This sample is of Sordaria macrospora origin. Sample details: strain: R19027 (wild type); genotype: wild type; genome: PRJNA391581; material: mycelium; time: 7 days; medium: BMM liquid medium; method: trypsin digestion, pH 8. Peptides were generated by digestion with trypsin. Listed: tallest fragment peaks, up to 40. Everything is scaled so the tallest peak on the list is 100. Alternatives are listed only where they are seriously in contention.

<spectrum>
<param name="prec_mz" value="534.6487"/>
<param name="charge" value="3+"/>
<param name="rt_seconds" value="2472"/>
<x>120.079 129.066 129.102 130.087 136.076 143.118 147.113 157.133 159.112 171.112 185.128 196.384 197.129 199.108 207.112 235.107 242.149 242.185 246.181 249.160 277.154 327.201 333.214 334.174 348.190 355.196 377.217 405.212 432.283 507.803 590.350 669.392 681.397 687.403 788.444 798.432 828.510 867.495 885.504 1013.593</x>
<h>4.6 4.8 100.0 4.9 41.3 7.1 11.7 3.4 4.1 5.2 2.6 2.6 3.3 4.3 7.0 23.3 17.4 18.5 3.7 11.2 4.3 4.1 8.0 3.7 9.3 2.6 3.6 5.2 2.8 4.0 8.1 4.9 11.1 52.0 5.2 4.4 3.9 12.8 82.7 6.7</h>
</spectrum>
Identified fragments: 147.113 is y(1) +K; 246.181 is y(2) +V; 333.214 is y(3) +S; 432.283 is y(4) +V; 590.350 is y(6) +GT; 687.403 is y(7) +P; 788.444 is y(8) +T; 885.504 is y(9) +P; 1013.593 is y(10) +K; 129.066 is b(2) +AG; 242.149 is b(3) +L; 405.212 is b(4) +Y; 129.102 is y(1)-H2O; 130.087 is y(1)-NH3; 669.392 is y(7)-H2O; 867.495 is y(9)-H2O; 377.217 is a(4); 143.118 is int. GL-CO; 157.133 is int. AL-CO; 171.112 is int. GL; 185.128 is int. AL; 199.108 is int. PT; 207.112 is int. YA-CO; 235.107 is int. YA; 242.185 is int. LK; 249.160 is int. LY-CO; 277.154 is int. LY; 327.201 is int. KPT; 334.174 is int. GLY; 348.190 is int. LYA; 355.196 is int. PGTV; 136.076 is immonium Y
Assignment: AGLYALKPTPGTVSVK (99%)
Modifications: none; Formula: C74H124N18O21; Calculated mass: 1600.9188 Da; Explained intensity: 93%; Bonds covered: 12 of 15; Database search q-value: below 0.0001; Organism: Sordaria macrospora